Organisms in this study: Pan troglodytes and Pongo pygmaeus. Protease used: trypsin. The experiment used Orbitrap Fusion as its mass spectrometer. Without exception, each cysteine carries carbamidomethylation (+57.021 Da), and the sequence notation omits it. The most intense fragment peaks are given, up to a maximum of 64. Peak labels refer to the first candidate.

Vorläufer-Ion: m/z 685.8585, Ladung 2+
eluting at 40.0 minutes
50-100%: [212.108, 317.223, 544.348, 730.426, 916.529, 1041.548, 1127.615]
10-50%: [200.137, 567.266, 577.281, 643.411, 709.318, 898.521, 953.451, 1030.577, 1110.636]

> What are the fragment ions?
1127.62 y10; 916.53 y8; 544.35 y5; 317.22 y3; 643.41 y6; 898.52 y8-H2O; 1030.58 y9

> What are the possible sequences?
ENPNWSVVQVAK, near certain, 99%

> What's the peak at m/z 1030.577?
That peak, m/z 1030.577, is y9: the last 9 residues (NWSVVQVAK), charge 1+.